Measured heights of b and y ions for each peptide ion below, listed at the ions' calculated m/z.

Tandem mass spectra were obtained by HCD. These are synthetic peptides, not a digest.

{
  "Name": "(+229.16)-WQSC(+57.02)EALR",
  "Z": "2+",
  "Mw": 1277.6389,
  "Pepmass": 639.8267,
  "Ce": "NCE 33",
  "ms2": [[175.119, 10000, "y1+"], [288.203, 600, "y2+"], [359.240, 5000, "y3+"], [416.250, 3701, "b1+"], [488.283, 600, "y4+"], [544.308, 2800, "b2+"], [648.313, 800, "y5+"], [735.345, 2700, "y6+"], [791.371, 1801, "b4+"], [863.404, 4900, "y7+"], [920.413, 6499, "b5+"], [991.451, 7598, "b6+"], [1104.535, 3501, "b7+"]]
}

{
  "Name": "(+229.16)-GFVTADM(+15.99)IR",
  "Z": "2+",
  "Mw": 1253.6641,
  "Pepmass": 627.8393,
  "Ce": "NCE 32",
  "ms2": [[175.119, 3601, "y1+"], [287.192, 1200, "b1+"], [288.203, 900, "y2+"], [434.260, 1801, "b2+"], [435.238, 2200, "y3+"], [533.328, 2500, "b3+"], [634.376, 1801, "b4+"], [705.413, 1100, "b5+"], [722.350, 400, "y6+"], [820.440, 10000, "b6+"], [967.476, 1300, "b7+"], [968.487, 900, "y8+"], [1080.560, 300, "b8+"]]
}

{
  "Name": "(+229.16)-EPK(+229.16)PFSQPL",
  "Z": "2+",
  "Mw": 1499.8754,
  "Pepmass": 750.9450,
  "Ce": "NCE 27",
  "ms2": [[229.155, 2200, "y2+"], [357.213, 200, "y3+"], [359.213, 2500, "b1+"], [529.326, 600, "b5++"], [571.842, 300, "y8++"], [572.842, 800, "b6++"], [636.871, 10000, "b7++"], [685.398, 500, "b8++"], [688.366, 400, "y6+"], [813.523, 400, "b3+"], [1057.645, 100, "b5+"], [1142.677, 900, "y8+"], [1144.677, 200, "b6+"], [1272.735, 500, "b7+"]]
}

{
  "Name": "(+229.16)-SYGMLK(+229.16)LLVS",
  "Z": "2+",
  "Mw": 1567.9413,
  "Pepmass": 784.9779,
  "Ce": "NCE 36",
  "ms2": [[317.202, 1000, "b1+"], [480.266, 600, "b2+"], [537.287, 500, "b3+"], [569.838, 3799, "b6++"], [626.380, 6401, "b7++"], [626.880, 2200, "y9++"], [668.328, 900, "b4+"], [682.922, 10000, "b8++"], [732.457, 5601, "b9++"], [781.412, 700, "b5+"], [788.544, 700, "y5+"], [901.628, 300, "y6+"], [1089.690, 400, "y8+"], [1252.754, 400, "y9+"]]
}

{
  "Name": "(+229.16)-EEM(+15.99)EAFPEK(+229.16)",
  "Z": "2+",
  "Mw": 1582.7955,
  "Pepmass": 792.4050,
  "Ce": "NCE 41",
  "ms2": [[359.213, 3000, "b1+"], [376.276, 4700, "y1+"], [488.255, 3101, "b2+"], [505.318, 500, "y2+"], [602.371, 10000, "y3+"], [635.291, 200, "b3+"], [749.440, 2200, "y4+"], [764.333, 800, "b4+"], [820.477, 1500, "y5+"], [835.370, 700, "b5+"], [949.519, 700, "y6+"], [982.439, 500, "b6+"]]
}

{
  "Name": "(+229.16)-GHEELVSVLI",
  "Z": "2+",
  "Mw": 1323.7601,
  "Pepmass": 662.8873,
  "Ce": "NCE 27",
  "ms2": [[245.186, 3611, "y2+"], [398.214, 5278, "b5++"], [447.748, 7778, "b6++"], [491.264, 10000, "b7++"], [540.798, 2778, "b8++"], [597.340, 2500, "b9++"], [682.336, 555, "b4+"], [795.420, 1111, "b5+"], [894.488, 1945, "b6+"], [981.520, 1111, "b7+"], [1080.589, 1389, "b8+"]]
}

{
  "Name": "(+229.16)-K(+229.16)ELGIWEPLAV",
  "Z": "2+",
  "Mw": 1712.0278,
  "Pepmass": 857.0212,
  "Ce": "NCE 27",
  "ms2": [[189.123, 200, "y2+"], [302.207, 200, "y3+"], [399.260, 5000, "y4+"], [500.334, 600, "b5++"], [528.303, 400, "y5+"], [587.428, 100, "b1+"], [593.373, 1400, "b6++"], [657.895, 10000, "b7++"], [706.421, 3301, "b8++"], [714.382, 200, "y6+"], [716.471, 200, "b2+"], [762.963, 8501, "b9++"], [798.482, 9302, "b10++"], [829.555, 200, "b3+"], [886.576, 200, "b4+"], [999.660, 900, "b5+"], [1185.740, 800, "b6+"], [1314.782, 3501, "b7+"]]
}

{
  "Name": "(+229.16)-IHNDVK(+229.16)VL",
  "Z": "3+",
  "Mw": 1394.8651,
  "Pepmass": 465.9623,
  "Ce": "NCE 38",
  "ms2": [[132.102, 500, "y1+"], [231.170, 700, "y2+"], [240.660, 1600, "b2++"], [297.682, 2400, "b3++"], [343.254, 2700, "b1+"], [344.252, 700, "y4++"], [355.195, 10000, "b4++"], [404.729, 500, "b5++"], [480.313, 2400, "b2+"], [583.358, 800, "b6++"], [588.428, 2100, "y3+"], [594.356, 200, "b3+"], [687.497, 400, "y4+"], [709.383, 900, "b4+"], [802.524, 300, "y5+"], [916.567, 100, "y6+"]]
}